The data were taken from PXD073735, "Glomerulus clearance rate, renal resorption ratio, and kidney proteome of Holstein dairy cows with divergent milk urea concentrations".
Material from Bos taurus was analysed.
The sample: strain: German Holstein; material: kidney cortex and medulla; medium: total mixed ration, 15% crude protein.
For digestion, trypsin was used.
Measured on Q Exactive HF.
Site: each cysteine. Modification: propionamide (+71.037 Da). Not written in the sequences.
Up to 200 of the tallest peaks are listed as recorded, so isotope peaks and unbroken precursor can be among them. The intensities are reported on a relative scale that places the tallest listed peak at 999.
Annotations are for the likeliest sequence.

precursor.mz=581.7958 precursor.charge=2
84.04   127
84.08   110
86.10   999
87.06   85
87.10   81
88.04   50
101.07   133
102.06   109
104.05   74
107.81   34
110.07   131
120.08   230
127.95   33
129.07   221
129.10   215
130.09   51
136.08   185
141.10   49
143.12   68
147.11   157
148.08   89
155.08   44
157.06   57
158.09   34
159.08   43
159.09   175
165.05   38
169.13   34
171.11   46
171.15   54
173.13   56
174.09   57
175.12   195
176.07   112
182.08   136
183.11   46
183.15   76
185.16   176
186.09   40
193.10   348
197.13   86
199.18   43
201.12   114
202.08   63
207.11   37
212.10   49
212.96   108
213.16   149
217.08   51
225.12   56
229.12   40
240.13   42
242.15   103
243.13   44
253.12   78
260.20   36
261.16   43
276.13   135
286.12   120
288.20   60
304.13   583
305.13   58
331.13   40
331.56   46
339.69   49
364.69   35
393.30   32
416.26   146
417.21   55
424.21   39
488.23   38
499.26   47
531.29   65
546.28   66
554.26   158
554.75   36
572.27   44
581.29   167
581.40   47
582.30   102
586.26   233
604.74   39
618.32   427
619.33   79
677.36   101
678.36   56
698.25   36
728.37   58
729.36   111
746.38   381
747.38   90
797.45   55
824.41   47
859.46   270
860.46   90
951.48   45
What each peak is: 175.12 is y1+, 288.20 is y2+, 416.26 is y3+, 531.29 is y4+, 618.32 is y5+, 746.38 is y6+, 859.46 is y7+, 176.07 is b1+, 304.13 is b2+, 417.21 is b3+, 158.09 is y1-NH3+, 728.37 is y6-H2O+, 729.36 is y6-NH3+, 364.69 is y6-H2O++, 286.12 is b2-H2O+, 148.08 is a1+, 276.13 is a2+, 242.15 is int(QL), 84.04 is immonium Q-NH3, 86.10 is immonium L/I, 88.04 is immonium D, 101.07 is immonium Q, 120.08 is immonium F, 87.10 is immonium L/I M+1, 305.13 is b2+ M+1, 619.33 is y5+ M+1, 747.38 is y6+ M+1, 860.46 is y7+ M+1
Interpretation: [+27.9949]-FQLQSDQLR
Est. probability: 90%
Modified residues: formylation on the N-terminus
Formula: C50H79N15O17
Monoisotopic mass: 1161.5778 Da
Error: -0.7 ppm
Cleavages seen: 8 of 8
Taxon: Bos taurus
Precursor neutral mass: 1161.577 Da
Stretches of unproven order: none